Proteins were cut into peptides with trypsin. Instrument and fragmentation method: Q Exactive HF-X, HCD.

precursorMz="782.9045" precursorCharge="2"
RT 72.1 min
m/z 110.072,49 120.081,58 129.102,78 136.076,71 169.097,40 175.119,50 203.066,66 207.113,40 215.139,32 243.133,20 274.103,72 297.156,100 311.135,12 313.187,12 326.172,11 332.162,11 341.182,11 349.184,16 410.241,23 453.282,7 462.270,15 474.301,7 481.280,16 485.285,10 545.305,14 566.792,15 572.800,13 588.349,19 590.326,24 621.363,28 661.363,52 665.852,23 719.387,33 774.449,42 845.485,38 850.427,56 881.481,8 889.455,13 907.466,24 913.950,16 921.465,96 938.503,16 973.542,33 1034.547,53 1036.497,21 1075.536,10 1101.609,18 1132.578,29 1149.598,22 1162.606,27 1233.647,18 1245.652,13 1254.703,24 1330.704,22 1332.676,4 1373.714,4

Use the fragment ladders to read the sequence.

Given a precursor m/z of 782.9045 and a charge of 2+, the neutral mass equals 1563.794 Da.

y ions read from the C-terminal end; the starting point is water plus a proton (19.018):
y1 175.119: +156.101 = R
y? 474.301: +299.182 = possibly L/I + W (order not shown)
y? 588.349: +114.048 = N
y? 719.387: +131.038 = M
y? 850.427: +131.040 = M
y? 921.465: +71.038 = A
y? 1034.547: +113.082 = L/I
y? 1162.606: +128.059 = Q
y? 1233.647: +71.041 = A
y? 1330.704: +97.057 = P
From the final y ion to the full peptide (MH+): 234.10 = possibly A + Y, or F + S, or H + P (order not shown)

Result: (234.10 Da)PAQLAMMN(299.182 Da)R, incomplete where a mass is shown. Any L could be I.

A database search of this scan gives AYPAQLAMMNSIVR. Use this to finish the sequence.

AY weighs 234.100, for the gap of 234.10.
SIV weighs 299.185, for the gap of 299.182.
Total: 1563.790 Da calculated, 1563.794 Da from the precursor.

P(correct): 99%
Interpreted peaks: {"136.076": "Y immonium", "175.119": "y1", "207.113": "a2", "297.156": "int PAQ", "313.187": "int AQL", "332.162": "b3", "410.241": "int PAQL", "474.301": "y4", "481.280": "int PAQLA", "572.800": "y10-H2O^2", "588.349": "y5", "665.852": "y12^2", "719.387": "y6", "850.427": "y7", "921.465": "y8", "1034.547": "y9", "1162.606": "y10", "1233.647": "y11", "1330.704": "y12"}
Probable second peptide in the scan: SDALETLGFLNHYQM[+15.9949]KNPNGPYPYTLK (4+, m/z 782.63): b2 203.066, b3 274.103, y5 621.363, y7 881.481, y8 938.503, y10 1149.598